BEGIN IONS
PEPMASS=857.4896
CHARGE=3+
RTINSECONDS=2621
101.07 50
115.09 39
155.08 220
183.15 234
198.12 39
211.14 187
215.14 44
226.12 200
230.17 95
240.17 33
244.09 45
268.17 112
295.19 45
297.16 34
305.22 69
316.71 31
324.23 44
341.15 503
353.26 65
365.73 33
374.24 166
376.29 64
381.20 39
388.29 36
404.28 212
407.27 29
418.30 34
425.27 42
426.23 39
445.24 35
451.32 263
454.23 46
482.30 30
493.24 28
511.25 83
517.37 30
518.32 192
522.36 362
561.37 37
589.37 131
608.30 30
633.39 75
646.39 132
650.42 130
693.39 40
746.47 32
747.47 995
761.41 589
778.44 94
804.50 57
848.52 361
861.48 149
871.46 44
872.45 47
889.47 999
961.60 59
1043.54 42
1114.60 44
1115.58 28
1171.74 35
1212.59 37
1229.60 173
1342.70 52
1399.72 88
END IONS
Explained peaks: y1+ +K[TMTpro] (451.32), y2+ +A (522.36), y3+ +Q (650.42), y4+ +P (747.47), y4++ (374.24), y5+ +T (848.52), y6+ +I (961.60), y8+ +PL (1171.74), b1+ +[TMTpro]-V (404.28), b3+ +NA (589.37), b4+ +G (646.39), b5+ +D (761.41), b6+ +Q (889.47), b10+ (1229.60), b11+ +L (1342.70), b12+ +G (1399.72), y3-NH3+ (633.39), y4-NH3++ (365.73), b6-H2O+ (871.46), b6-NH3+ (872.45), b10-NH3+ (1212.59), a1+ (376.29), a3+ (561.37), a6+ (861.48), internal-PG (155.08), internal-PL-CO (183.15), internal-QP-CO (198.12), internal-PL (211.14), internal-IT (215.14), internal-QP (226.12), internal-DQ (244.09), internal-LGP (268.17), internal-PQA (297.16), internal-PLI (324.23), internal-DQP (341.15), internal-PLIT (425.27), internal-PGADL (454.23), internal-PGADLG (511.25), imm. Q (101.07), intact tag (305.22)
Call: [TMTpro]-VNAGDQPGADLGPLITPQAK[TMTpro]
P(correct): 0.99
Lower-ranked matches: nothing close
Molecular formula: C101[13C]14H190N26[15N]4O35; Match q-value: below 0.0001; Order not fixed by the main ion series: N2-A3, P7-D10, P13-L14

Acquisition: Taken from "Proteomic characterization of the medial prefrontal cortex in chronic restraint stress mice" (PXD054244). Biological source: Mus musculus. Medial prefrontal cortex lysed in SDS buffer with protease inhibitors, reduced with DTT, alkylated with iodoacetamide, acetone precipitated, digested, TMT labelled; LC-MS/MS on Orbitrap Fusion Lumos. Recorded for this sample: material: medial prefrontal cortex. The proteins had been digested by trypsin. Instrument = Orbitrap Fusion Lumos.